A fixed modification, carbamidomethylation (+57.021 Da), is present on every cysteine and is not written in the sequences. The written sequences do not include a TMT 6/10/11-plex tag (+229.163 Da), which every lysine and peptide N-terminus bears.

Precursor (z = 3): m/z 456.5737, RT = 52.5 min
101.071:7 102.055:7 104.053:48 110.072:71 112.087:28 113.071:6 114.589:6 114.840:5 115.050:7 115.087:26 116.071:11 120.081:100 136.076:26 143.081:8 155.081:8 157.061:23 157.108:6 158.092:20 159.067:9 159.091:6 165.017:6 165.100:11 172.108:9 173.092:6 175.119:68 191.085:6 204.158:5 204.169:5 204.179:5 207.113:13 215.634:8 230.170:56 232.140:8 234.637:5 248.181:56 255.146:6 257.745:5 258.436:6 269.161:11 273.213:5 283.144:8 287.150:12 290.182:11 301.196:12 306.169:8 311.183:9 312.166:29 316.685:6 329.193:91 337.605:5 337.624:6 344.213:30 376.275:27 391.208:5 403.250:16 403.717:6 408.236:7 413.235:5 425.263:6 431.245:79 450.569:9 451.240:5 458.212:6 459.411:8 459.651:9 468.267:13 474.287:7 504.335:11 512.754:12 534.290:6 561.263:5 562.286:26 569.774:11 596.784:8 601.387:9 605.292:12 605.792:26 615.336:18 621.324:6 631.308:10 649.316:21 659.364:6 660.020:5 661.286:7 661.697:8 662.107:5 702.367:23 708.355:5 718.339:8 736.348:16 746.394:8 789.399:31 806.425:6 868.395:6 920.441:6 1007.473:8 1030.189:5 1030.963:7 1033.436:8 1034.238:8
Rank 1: NSMSSFRPGR
Estimated probability: 99%
Other possibilities: nothing close
Modifications: only the fixed ones
Molecular formula: C54[13C]4H95N18[15N]O17S
Explained intensity: 57%
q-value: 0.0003
Source protein: TBC1 domain family member 2B (Tbc1d2b, Q3U0J8)
Location: 229-238
Protein's organism: Mus musculus
Observed mass: 1366.699 Da
Order not shown by the fragments: F6-R7
Fragment matches: y1+ 175.119, y2+ 232.140, y3+ 329.193, y3++ 165.100, y5++ 316.685, y7+ 806.425, y7++ 403.717, y9++ 512.754, b1+ 344.213, b2+ 431.245, b3+ 562.286, b4+ 649.316, b5+ 736.348, y1-H2O+ 157.108, y1-NH3+ 158.092, y3-H2O+ 311.183, y3-NH3+ 312.166, y4-NH3+ 468.267, y4-NH3++ 234.637, y5-NH3+ 615.336, y6-NH3+ 702.367, y7-NH3+ 789.399, y8-NH3+ 920.441, y9-NH3+ 1007.473, b2-H2O+ 413.235, b4-H2O+ 631.308, b5-H2O+ 718.339, a2+ 403.250, a3+ 534.290, a4+ 621.324, a5+ 708.355, parent-H2O+++ 450.569, int PG 155.081, int SFR 391.208, imm M 104.053, imm R-NH3 112.087, imm F 120.081, cleaved tag 230.170

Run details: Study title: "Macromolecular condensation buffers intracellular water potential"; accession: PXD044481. Organism of origin: Mus musculus. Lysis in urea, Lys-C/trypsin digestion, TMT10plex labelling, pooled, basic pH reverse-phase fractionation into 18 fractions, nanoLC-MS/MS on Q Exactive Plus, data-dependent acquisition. Experimental condition: material: primary lung fibroblasts; tmt channels: control, hypoosmotic, hyperosmotic, low temperature, high temperature (duplicates) mixed in one run. Digestion was done with trypsin. Fragmented using HCD.